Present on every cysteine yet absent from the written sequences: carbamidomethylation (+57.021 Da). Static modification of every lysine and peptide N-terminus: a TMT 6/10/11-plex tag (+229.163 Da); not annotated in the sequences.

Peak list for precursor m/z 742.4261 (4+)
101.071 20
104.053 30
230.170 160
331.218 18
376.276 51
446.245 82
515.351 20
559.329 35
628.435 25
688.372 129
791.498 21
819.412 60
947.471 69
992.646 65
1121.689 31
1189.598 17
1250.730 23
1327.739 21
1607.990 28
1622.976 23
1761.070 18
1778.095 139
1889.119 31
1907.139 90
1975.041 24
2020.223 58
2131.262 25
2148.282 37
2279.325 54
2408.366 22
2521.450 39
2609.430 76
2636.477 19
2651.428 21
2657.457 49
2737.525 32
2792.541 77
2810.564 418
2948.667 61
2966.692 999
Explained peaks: 101.071 (Q immonium), 104.053 (M immonium), 230.170 (intact tag), 331.218 (b1), 376.276 (y1), 446.245 (b2), 515.351 (y2-NH3), 559.329 (b3), 628.435 (y3-NH3), 688.372 (b4), 791.498 (y4-NH3), 819.412 (b5), 947.471 (b6), 992.646 (y6), 1121.689 (y7), 1189.598 (b8), 1250.730 (y8), 1607.990 (y9), 1761.070 (y11-NH3), 1778.095 (y11), 1889.119 (y12-H2O), 1907.139 (y12), 1975.041 (b13), 2020.223 (y13), 2131.262 (y14-NH3), 2148.282 (y14), 2279.325 (y15), 2408.366 (y16), 2521.450 (y17), 2636.477 (y18), 2966.692 (precursor)
Best hit: TDLEMQIEGLKEELAYLRK
P(correct): 99%
Modified residues: only the fixed ones
Chemical formula: C124[13C]12H227N28[15N]3O39S
Calculated monoisotopic mass: 2965.6767 Da
Precursor mass error: -0.5 ppm
Measured neutral mass: 2965.675 Da
Order not fixed by the main ion series: G9-L10, L14-R18

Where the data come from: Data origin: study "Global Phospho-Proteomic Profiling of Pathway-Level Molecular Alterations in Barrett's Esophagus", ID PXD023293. Origin (species): Homo sapiens. Sample conditions: material: esophageal biopsy; multiplexed: Barrett's esophagus, paired adjacent normal and non-Barrett's control biopsies. Digested with trypsin. MS used: Q Exactive HF-X. Fragment m/z values are singly charged equivalents where a charge could be assigned, and as recorded otherwise.